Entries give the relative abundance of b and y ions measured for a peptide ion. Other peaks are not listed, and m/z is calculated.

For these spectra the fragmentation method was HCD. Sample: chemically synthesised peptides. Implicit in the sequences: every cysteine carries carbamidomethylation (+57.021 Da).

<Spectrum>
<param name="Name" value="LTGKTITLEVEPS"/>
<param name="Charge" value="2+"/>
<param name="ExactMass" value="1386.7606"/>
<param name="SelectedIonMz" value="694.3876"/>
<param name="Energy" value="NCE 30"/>
<x>106.050 203.103 215.139 332.145 479.284 501.303 614.387 715.435 828.519 957.562 1056.630 1185.672</x>
<intensity>0.06 1.00 0.05 0.03 0.07 0.03 0.06 0.04 0.04 0.13 0.06 0.12</intensity>
<ann>"y1+" "y2+" "b2+" "y3+" "b9++" "b5+" "b6+" "b7+" "b8+" "b9+" "b10+" "b11+"</ann>
</Spectrum>

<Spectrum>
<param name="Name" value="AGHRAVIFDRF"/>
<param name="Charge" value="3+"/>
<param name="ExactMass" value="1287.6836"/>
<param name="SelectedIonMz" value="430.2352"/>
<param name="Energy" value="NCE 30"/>
<x>129.066 166.086 211.617 247.135 266.125 292.645 296.669 322.187 349.187 353.211 422.226 437.214 493.263 512.290 580.820 584.283 592.331 609.331 697.367 705.415 796.435 867.472</x>
<intensity>0.07 0.14 0.13 0.21 0.02 0.06 0.38 0.29 0.03 0.08 0.10 0.44 0.20 0.17 0.31 1.00 0.45 0.51 0.46 0.07 0.04 0.04</intensity>
<ann>"b2+" "y1+" "b4++" "b5++" "b3+" "y4++" "b6++" "y2+" "y5++" "b7++" "b4+" "y3+" "b5+" "y8++" "y9++" "y4+" "b6+" "y10++" "y5+" "b7+" "y6+" "y7+"</ann>
</Spectrum>

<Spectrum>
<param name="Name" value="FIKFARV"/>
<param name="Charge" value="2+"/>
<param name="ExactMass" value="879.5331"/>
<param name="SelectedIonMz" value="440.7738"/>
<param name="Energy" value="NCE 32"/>
<x>261.160 274.187 310.698 345.224 367.240 492.293 620.388 733.472</x>
<intensity>0.07 0.02 0.16 0.08 0.05 0.57 1.00 0.10</intensity>
<ann>"b2+" "y2+" "y5++" "y3+" "y6++" "y4+" "y5+" "y6+"</ann>
</Spectrum>

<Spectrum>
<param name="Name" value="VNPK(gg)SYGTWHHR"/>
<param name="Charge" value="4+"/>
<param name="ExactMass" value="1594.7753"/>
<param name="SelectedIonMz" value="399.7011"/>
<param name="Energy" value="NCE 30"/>
<x>156.593 175.119 214.119 225.122 312.178 318.162 368.686 397.196 449.237 461.562 478.728 522.244 635.316 643.313 691.839 736.364 793.385 1043.481</x>
<intensity>0.04 0.66 0.59 0.35 0.75 0.18 0.19 0.44 1.00 0.87 0.22 0.51 0.44 0.12 0.06 0.15 0.50 0.06</intensity>
<ann>"y2++" "y1+" "b2+" "y3++" "y2+" "y4++" "y5++" "y6++" "y3+" "y10+++" "y7++" "y8++" "y4+" "y9++" "y10++" "y5+" "y6+" "y8+"</ann>
</Spectrum>

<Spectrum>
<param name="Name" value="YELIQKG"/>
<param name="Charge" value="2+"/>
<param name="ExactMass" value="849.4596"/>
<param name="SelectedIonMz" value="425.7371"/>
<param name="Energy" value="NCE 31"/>
<x>204.134 293.113 332.193 406.197 445.277 558.361 687.404</x>
<intensity>0.78 1.00 0.43 0.19 0.31 0.58 0.23</intensity>
<ann>"y2+" "b2+" "y3+" "b3+" "y4+" "y5+" "y6+"</ann>
</Spectrum>

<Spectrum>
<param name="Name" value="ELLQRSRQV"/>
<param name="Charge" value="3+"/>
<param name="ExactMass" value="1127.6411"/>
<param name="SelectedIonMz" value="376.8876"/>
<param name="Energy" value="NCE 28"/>
<x>323.193 387.222 443.764 489.278 500.307</x>
<intensity>0.14 0.69 1.00 0.05 0.10</intensity>
<ann>"y5++" "y6++" "y7++" "y4+" "y8++"</ann>
</Spectrum>

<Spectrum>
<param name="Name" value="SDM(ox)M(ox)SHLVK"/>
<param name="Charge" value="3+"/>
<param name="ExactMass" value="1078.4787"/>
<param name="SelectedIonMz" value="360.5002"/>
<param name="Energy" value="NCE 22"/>
<x>147.113 203.066 246.181 359.265 365.699 417.660 439.217 496.324 496.731 583.356 721.228 730.392</x>
<intensity>0.29 0.12 0.10 0.12 0.16 0.04 0.54 0.07 1.00 0.10 0.05 0.14</intensity>
<ann>"y1+" "b2+" "y2+" "y3+" "y6++" "b7++" "y7++" "y4+" "y8++" "y5+" "b6+" "y6+"</ann>
</Spectrum>

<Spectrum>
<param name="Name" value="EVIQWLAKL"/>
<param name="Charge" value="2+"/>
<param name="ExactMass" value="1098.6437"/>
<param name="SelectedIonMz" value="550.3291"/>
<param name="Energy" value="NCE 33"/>
<x>132.102 229.118 260.197 331.234 342.202 379.732 436.274 444.318 470.261 630.397 656.340 758.456 769.424 840.461 871.540 970.608</x>
<intensity>0.12 0.67 0.76 0.67 0.07 0.03 0.06 0.48 0.07 1.00 0.07 0.57 0.04 0.01 0.73 0.03</intensity>
<ann>"y1+" "b2+" "y2+" "y3+" "b3+" "y6++" "y7++" "y4+" "b4+" "y5+" "b5+" "y6+" "b6+" "b7+" "y7+" "y8+"</ann>
</Spectrum>